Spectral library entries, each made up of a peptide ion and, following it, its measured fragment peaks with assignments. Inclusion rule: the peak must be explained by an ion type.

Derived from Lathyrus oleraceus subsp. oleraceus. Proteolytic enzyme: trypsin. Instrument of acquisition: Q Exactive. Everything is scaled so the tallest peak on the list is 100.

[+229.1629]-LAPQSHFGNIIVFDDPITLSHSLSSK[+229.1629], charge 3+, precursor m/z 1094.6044
(110.072;19) = imm H
(120.081;4) = imm F
(183.149;5) = internal PI-CO
(197.104;6) = internal SH-CO
(211.144;5) = internal PI
(225.098;9) = internal SH
(230.170;21) = whole tag
(294.120;2) = internal SHS-H2O
(294.181;5) = internal PIT-H2O
(312.130;2) = internal SHS
(312.192;6) = internal PIT
(315.259;5) = a1
(319.140;3) = internal FGN
(343.254;17) = b1
(376.275;9) = y1
(386.297;3) = a2
(414.291;24) = b2
(463.308;12) = y2
(550.340;21) = y3
(611.407;3) = a4
(639.401;13) = b4
(663.424;17) = y4
(698.442;3) = a5
(708.426;6) = b5-H2O
(726.435;21) = b5
(750.456;28) = y5
(835.499;23) = a6
(845.482;9) = b6-H2O
(863.493;31) = b6
(887.516;15) = y6
(956.535;3) = y7-H2O
(974.546;18) = y7
(1010.568;20) = b7
(1067.586;17) = b8
(1087.630;5) = y8
(1153.632;19) = a9
(1163.620;3) = b9-H2O
(1181.629;100) = b9
(1188.681;5) = y9
(1266.712;29) = a10
(1294.713;58) = b10
(1379.799;6) = a11
(1398.818;7) = y11
(1407.795;17) = b11
(1506.864;10) = b12
(1883.984;5) = b15
Confidence in the match: 99%

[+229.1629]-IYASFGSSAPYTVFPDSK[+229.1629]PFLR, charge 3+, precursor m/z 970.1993
(120.081;46) = imm F
(136.076;14) = imm Y
(175.119;17) = y1
(230.170;100) = whole tag
(315.259;17) = a1
(343.254;33) = b1
(344.160;31) = internal PYT-H2O
(362.171;17) = internal PYT
(445.298;14) = y5²⁺
(506.319;27) = b2
(532.326;13) = y4
(577.354;30) = b3
(594.850;13) = y8²⁺
(646.375;23) = b4-H2O
(657.378;6) = internal PDSK[+229.1629]
(664.387;34) = b4
(783.460;8) = a5
(811.454;11) = b5
(868.477;16) = b6
(937.497;5) = b7-H2O
(955.510;20) = b7
(976.616;83) = y6
(1024.531;36) = b8-H2O
(1042.540;21) = b8
(1085.581;6) = a9
(1095.563;10) = b9-H2O
(1113.577;27) = b9
(1188.699;42) = y8
(1335.760;33) = y9
(1795.994;7) = y13
Confidence in the match: 99%

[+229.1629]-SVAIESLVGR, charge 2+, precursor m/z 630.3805
(112.087;5) = imm R-NH3
(158.092;12) = y1-NH3
(175.119;31) = y1
(215.114;11) = y2-NH3
(230.170;58) = whole tag
(232.141;5) = y2
(289.207;10) = a1
(312.156;5) = internal IES-H2O
(314.183;8) = y3-NH3
(317.202;27) = b1
(330.165;3) = internal IES
(331.208;3) = y3
(388.275;9) = a2
(416.271;17) = b2
(444.294;3) = y4
(459.312;5) = a3
(487.308;40) = b3
(531.325;25) = y5
(572.395;5) = a4
(600.392;30) = b4
(621.375;3) = parent-H2O²⁺
(660.366;4) = y6
(729.434;33) = b5
(773.453;8) = y7
(788.470;4) = a6
(798.455;20) = b6-H2O
(816.466;33) = b6
(844.489;19) = y8
(911.542;7) = b7-H2O
(929.549;4) = b7
(943.560;14) = y9
(1259.750;100) = parent
Confidence in the match: 99%

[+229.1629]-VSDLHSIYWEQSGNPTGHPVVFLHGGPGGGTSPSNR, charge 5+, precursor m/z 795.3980
(110.072;94) = imm H
(136.076;9) = imm Y
(159.092;12) = imm W
(167.092;9) = internal GH-CO
(169.133;7) = internal PV-CO
(175.119;7) = y1
(195.087;13) = internal GH
(197.128;13) = internal PV
(230.170;11) = whole tag
(251.150;8) = internal LH
(296.197;15) = internal PVV
(301.244;4) = a1
(316.129;4) = internal WE
(320.171;5) = internal LHS-H2O
(322.155;7) = internal YW-CO
(329.238;8) = b1
(338.182;4) = internal LHS
(350.149;8) = internal YW
(365.193;10) = internal LHGG
(393.187;7) = internal PTGH
(443.266;8) = internal PVVF
(456.220;7) = y4-NH3
(473.246;11) = y4
(531.298;87) = b3
(560.280;6) = y5
(616.386;4) = a4
(644.382;74) = b4
(693.407;4) = internal PVVFLH
(718.349;5) = y7
(753.448;11) = a5
(775.370;6) = y8
(781.440;59) = b5
(832.387;11) = y9
(850.459;100) = b6-H2O
(929.443;27) = y10
(953.562;11) = a7
(963.548;36) = b7-H2O
(981.562;21) = b7
(986.464;23) = y11
(1043.487;57) = y12
(1116.623;6) = a8
(1144.621;22) = b8
(1180.544;39) = y13
(1293.639;10) = y14
(1330.691;5) = b9
(1440.697;9) = y15
(1459.742;11) = b10
(1539.766;12) = y16
(1735.890;10) = y18
Confidence in the match: 99%

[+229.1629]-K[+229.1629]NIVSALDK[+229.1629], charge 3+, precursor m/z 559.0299
(230.170;100) = whole tag
(294.217;4) = b1²⁺
(376.275;52) = y1
(491.302;11) = y2
(491.827;4) = b5-H2O²⁺
(587.429;6) = b1
(604.386;6) = y3
(675.425;6) = y4
(701.471;41) = b2
(762.460;18) = y5
(786.559;85) = a3
(814.555;31) = b3
(861.523;6) = y6
(885.627;16) = a4
(913.625;25) = b4
(1000.656;25) = b5
(1071.692;12) = b6
(1299.806;13) = b8
(1675.071;39) = parent
Confidence in the match: 99%